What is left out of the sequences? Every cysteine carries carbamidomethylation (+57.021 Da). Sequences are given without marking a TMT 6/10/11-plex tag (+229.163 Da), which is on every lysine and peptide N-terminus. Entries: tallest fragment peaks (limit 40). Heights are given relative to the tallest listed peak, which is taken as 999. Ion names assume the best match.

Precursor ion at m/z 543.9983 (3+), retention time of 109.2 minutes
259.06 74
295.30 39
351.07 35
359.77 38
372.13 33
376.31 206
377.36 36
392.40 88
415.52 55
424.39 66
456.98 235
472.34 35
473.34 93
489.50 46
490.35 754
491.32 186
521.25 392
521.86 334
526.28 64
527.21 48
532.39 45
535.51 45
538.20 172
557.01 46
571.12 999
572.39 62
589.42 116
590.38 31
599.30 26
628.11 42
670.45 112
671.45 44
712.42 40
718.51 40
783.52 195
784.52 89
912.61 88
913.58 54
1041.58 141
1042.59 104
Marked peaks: y(1) 376.31, y(2) 490.35, y(3) 589.42, y(3) 2+ 295.30, y(4) 718.51, y(4) 2+ 359.77, b(4) 670.45, b(5) 783.52, b(5) 2+ 392.40, b(6) 912.61, b(6) 2+ 456.98, b(7) 1041.58, b(7) 2+ 521.25, b(8) 2+ 571.12, b(9) 2+ 628.11, y(2)-NH3 473.34, y(3)-NH3 572.39, parent-H2O 3+ 538.20, y(1) iso1 377.36, y(2) iso1 491.32, y(3) iso1 590.38, b(4) iso1 671.45, b(5) iso1 784.52, b(6) iso1 913.58, b(7) iso1 1042.59
Best match: LVEVIEEVNK (prob. 0.99)
Modified residues: only the fixed ones
Error: -1.5 ppm
Share of listed intensity explained: 81%
Bonds covered: 6 of 9
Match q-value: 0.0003
Organism: Homo sapiens
Neutral mass: 1628.973 Da
Order not fixed by the main ion series: L1-V4

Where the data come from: The material is from Homo sapiens. Conditions of this sample: fraction: 2. The digest was prepared with trypsin. Data were collected with CID fragmentation on Orbitrap Fusion Lumos. The fragment scans are low resolution (about ±0.5 m/z).